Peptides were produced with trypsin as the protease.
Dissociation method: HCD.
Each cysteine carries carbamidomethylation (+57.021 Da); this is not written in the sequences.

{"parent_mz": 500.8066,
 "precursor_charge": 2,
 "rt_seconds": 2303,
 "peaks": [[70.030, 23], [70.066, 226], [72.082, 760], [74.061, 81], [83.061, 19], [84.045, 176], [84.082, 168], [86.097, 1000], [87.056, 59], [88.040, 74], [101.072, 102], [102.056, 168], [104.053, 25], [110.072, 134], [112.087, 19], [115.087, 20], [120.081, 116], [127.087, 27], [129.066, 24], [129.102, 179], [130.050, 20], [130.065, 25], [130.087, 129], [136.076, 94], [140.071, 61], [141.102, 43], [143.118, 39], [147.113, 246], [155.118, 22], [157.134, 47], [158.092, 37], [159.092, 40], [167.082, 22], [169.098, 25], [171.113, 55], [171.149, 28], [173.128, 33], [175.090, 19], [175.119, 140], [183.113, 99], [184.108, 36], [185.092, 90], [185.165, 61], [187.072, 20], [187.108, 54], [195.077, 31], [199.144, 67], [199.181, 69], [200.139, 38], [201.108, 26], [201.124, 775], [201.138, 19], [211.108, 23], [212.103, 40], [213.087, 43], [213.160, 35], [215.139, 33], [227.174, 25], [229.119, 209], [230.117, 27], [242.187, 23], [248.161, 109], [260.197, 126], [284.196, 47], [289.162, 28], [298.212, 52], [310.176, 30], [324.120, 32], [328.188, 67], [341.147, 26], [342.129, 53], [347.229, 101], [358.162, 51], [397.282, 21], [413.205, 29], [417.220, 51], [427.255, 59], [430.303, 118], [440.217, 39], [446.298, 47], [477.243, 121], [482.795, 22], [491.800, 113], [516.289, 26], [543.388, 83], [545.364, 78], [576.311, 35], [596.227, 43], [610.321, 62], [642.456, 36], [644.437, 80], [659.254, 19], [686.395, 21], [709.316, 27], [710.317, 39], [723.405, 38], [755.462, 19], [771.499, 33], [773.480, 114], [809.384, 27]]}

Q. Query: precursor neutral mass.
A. 999.599 Da, found by subtracting 1.00728 from the m/z and multiplying the difference by 2.

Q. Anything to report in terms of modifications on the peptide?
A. No modifications to list.

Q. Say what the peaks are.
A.
y1 +K: 147.11
y2 +L: 260.20
y4 +GI: 430.30
y5 +I: 543.39
y6 +V: 642.46
y7 +E: 771.50
b2 +QT: 230.12
y1-H2O: 129.10
y1-NH3: 130.09
y2-H2O: 242.19
b2-H2O: 212.10
b2-NH3: 213.09
b3-H2O: 341.15
b3-NH3: 342.13
b4-H2O: 440.22
b6-H2O: 610.32
b7-H2O: 723.41
a1: 101.07
precursor-H2O^2+: 491.80
internal IGI: 284.20
internal IGIL: 397.28
V immonium: 72.08
T immonium: 74.06
E-H2O immonium: 84.05
K-NH3 immonium: 84.08
L/I immonium: 86.10
E immonium: 102.06

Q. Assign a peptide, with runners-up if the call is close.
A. QTEVIGILK
Reliability: 0.99

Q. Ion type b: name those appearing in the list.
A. b2.

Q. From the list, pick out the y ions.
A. y1, y2, y4, y5, y6 and y7.

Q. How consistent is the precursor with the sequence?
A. Computed m/z 500.8055, giving +2.2 ppm error.

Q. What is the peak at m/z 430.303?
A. m/z 430.303 is y4: the last 4 residues (GILK), charge 1+.